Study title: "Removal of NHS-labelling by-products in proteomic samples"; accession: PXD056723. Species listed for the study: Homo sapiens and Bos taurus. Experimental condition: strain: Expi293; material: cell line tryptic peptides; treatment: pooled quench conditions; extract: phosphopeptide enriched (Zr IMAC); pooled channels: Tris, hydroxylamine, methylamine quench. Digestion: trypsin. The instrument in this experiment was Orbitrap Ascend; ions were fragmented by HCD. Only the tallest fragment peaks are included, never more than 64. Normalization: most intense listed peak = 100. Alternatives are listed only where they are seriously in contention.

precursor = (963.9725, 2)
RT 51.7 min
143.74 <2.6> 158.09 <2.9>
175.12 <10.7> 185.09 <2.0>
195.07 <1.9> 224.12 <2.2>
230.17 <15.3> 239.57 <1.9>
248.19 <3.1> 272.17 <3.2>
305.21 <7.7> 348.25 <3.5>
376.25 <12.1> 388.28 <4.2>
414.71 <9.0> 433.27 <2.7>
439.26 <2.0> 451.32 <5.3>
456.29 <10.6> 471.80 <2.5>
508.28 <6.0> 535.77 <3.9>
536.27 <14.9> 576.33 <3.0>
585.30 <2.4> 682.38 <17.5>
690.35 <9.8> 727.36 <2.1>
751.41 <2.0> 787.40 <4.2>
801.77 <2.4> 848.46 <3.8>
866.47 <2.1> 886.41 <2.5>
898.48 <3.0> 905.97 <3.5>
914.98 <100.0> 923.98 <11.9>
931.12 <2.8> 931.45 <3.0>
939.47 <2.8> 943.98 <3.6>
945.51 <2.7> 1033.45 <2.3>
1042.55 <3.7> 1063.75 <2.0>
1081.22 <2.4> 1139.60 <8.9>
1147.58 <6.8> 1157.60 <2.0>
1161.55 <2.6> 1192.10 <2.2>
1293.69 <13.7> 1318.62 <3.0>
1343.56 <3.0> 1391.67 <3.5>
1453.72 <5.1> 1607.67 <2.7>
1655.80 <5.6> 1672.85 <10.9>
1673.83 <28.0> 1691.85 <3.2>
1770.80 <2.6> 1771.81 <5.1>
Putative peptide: [+304.2071]-AC[+57.0215]PGPPPPS[+79.9663]PEPLAR
Confidence: firm, 99%
Modifications: a TMTpro tag on the N-terminus, carbamidomethylation on C2 and phosphorylation on S9 | Chemical formula: C76[13C]7H133N20[15N]2O26PS | Theoretical neutral mass: 1925.9395 Da | Precursor error: -4.7 ppm | Explained intensity: 58%
Assigned peaks: 158.09 = y1-NH3+; 175.12 = y1+; 305.21 = tag ion; 348.25 = a1+; 376.25 = b1+; 439.26 = y4-NH3+; 456.29 = y4+; 508.28 = a2+; 536.27 = b2+; 682.38 = y6+; 690.35 = b4+; 727.36 = y14-H3PO4++; 751.41 = y7-H3PO4+; 787.40 = b5+; 848.46 = y8-H3PO4+; 914.98 = precursor-H3PO4++; 945.51 = y9-H3PO4+; 1042.55 = y10-H3PO4+; 1139.60 = y11-H3PO4+; 1147.58 = b9-H3PO4+; 1293.69 = y13-H3PO4+; 1391.67 = y13+; 1453.72 = y14-H3PO4+